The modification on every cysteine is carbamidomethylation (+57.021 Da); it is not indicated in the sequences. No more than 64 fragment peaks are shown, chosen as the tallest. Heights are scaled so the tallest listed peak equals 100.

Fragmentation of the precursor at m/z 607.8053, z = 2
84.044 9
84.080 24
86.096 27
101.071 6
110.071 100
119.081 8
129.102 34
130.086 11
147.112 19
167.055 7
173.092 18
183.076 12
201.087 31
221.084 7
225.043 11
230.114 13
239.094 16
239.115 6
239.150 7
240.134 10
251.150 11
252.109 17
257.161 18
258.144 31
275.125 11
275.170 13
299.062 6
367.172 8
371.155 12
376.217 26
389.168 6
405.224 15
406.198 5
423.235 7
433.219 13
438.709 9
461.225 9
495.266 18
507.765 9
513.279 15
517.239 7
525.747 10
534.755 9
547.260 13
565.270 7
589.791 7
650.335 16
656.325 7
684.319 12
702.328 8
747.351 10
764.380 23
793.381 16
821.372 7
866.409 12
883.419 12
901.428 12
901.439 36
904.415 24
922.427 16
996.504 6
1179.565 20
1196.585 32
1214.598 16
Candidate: EALHNHHTQK (confidence 99%)
Precursor mass error: +0.7 ppm
Share of listed intensity explained: 73%
Bond coverage: 8 of 9
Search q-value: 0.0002
Stretches of unproven order: E1-A2
Peaks accounted for: 147.112 -> y1, 275.170 -> y2, 376.217 -> y3, 513.279 -> y4, 650.335 -> y5, 764.380 -> y6, 901.439 -> y7, 507.765 -> y8++, 201.087 -> b2, 565.270 -> b5, 702.328 -> b6, 534.755 -> b9++, 129.102 -> y1-H2O, 130.086 -> y1-NH3, 257.161 -> y2-H2O, 258.144 -> y2-NH3, 495.266 -> y4-H2O, 747.351 -> y6-NH3, 883.419 -> y7-H2O, 996.504 -> y8-H2O, 183.076 -> b2-H2O, 433.219 -> b4-H2O, 547.260 -> b5-H2O, 684.319 -> b6-H2O, 821.372 -> b7-H2O, 922.427 -> b8-H2O, 525.747 -> b9-H2O++, 173.092 -> a2, 1214.598 -> parent, 230.114 -> internal-TQ, 239.115 -> internal-HT, 251.150 -> internal-LH, 252.109 -> internal-HN, 275.125 -> internal-HH, 367.172 -> internal-HTQ, 389.168 -> internal-HNH, 84.044 -> immonium E-H2O, 84.080 -> immonium K-NH3, 86.096 -> immonium L/I, 101.071 -> immonium Q, 110.071 -> immonium H

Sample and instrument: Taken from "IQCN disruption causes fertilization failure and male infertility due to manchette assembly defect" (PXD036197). Source species: Mus musculus. Recorded for this sample: strain: C57BL/6J; material: testis; time: 8 weeks of age; extract: calmodulin immunoprecipitation eluate. The proteins were cleaved with trypsin. Spectra were acquired on Q Exactive HF. Note that fragments of known charge are reported as if singly charged.